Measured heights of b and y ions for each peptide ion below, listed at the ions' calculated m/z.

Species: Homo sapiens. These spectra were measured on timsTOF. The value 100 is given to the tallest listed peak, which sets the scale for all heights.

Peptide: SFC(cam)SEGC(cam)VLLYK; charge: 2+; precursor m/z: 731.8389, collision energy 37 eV
310.176	51	y2
395.138	74	b3
423.260	100	y3
536.344	30	y4
635.413	53	y5
795.443	10	y6
852.465	74	y7
927.333	51	b8
981.507	77	y8
1068.539	51	y9
1228.570	75	y10

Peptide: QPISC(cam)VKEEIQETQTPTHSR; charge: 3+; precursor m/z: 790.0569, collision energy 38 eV
426.235	32	b4
464.236	66	y8++
500.258	48	y4
528.757	42	y9++
586.265	15	b5
592.786	42	y10++
592.803	40	b10++
597.310	49	y5
649.328	47	y11++
698.358	100	y6
778.371	39	y13++
826.417	43	y7
842.418	9	y14++
891.953	34	y15++
927.464	27	y8
942.471	55	b8
971.968	45	y16++
1015.484	43	y17++
1056.507	30	y9
1184.598	21	b10

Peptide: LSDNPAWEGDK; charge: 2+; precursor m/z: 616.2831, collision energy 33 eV
201.123	93	b2
430.193	63	b4
448.204	100	y4
598.283	46	b6
634.283	75	y5
705.320	46	y6
784.362	33	b7
802.373	71	y7
916.416	94	y8
970.427	31	b9
1031.443	37	y9
1085.453	13	b10
1118.475	64	y10

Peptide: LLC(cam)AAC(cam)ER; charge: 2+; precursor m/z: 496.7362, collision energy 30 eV
304.162	35	y2
387.206	33	b3
464.192	37	y3
535.229	40	y4
606.266	52	y5
766.297	100	y6
879.381	34	y7

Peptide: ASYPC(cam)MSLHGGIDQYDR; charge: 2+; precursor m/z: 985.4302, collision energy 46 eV
581.268	86	y4
696.295	100	y5
710.264	23	b6
866.400	65	y7
910.380	64	b8
923.422	65	y8
1047.439	63	b9
1060.481	33	y9
1391.637	24	y12

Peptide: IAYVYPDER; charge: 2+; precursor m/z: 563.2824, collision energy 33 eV
304.162	69	y2
348.192	62	b3
419.188	38	y3
447.260	18	b4
516.241	83	y4
679.305	100	y5
778.373	53	y6
941.436	42	y7
1012.473	40	y8

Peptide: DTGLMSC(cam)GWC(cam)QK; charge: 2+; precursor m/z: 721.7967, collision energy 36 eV
274.103	61	b3
387.187	66	b4
435.202	78	y3
678.303	36	y5
838.333	8	y6
925.365	100	y7
1008.391	47	b9
1056.406	8	y8
1169.490	30	y9

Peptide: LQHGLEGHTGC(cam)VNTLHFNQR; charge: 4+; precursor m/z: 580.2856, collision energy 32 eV
303.178	10	y2
379.209	23	b3
417.220	26	y3
515.265	45	y8++
515.757	13	b10++
564.289	55	y4
644.814	40	y10++
645.306	29	b12++
673.325	22	y11++
701.348	100	y5
702.328	40	b13++
723.849	37	y12++
735.378	26	b7
814.432	35	y6
885.410	12	y15++
915.480	27	y7
941.953	18	y16++
970.463	33	y17++
1029.522	23	y8
1030.506	8	b10
1128.591	18	y9

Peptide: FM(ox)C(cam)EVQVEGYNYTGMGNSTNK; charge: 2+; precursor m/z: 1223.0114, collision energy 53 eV
295.111	91	b2
449.235	83	y4
455.142	60	b3
584.184	42	b4
620.300	67	y6
683.253	91	b5
751.340	91	y7
808.362	28	y8
811.311	100	b6
909.409	32	y9
910.380	68	b7
1039.422	24	b8
1186.516	38	y11

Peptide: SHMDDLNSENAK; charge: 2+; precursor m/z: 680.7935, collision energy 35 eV
332.193	68	y3
356.139	100	b3
586.193	57	b5
662.310	9	y6
699.277	44	b6
775.394	61	y7
813.320	19	b7
1005.448	90	y9
1136.489	49	y10
1214.474	47	b11

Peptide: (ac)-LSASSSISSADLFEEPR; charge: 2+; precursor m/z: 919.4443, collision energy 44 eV
401.214	58	y3
530.257	85	y4
862.415	100	b9
1150.537	58	y10
1308.632	10	b13
1437.674	64	b14
1437.686	43	y13

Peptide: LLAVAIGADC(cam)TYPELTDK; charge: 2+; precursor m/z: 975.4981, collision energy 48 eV
298.213	35	b3
363.187	24	y3
397.281	41	b4
468.318	100	b5
476.271	22	y4
581.402	19	b6
605.314	15	y5
638.424	32	b7
702.367	49	y6
709.461	16	b8
824.488	14	b9
865.430	29	y7
966.478	15	y8
1085.566	22	b11
1126.509	16	y9
1241.535	9	y10
1312.573	15	y11
1369.594	20	y12
1482.678	3	y13
1553.715	3	y14
1688.856	13	b16

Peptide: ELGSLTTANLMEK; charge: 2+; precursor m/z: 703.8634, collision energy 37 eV
300.155	56	b3
387.187	35	b4
407.196	6	y3
601.319	35	b6
634.323	76	y5
705.360	66	y6
773.404	71	b8
806.408	100	y7
907.455	60	y8
1020.539	50	y9
1107.571	31	y10
1131.571	28	b11
1164.593	51	y11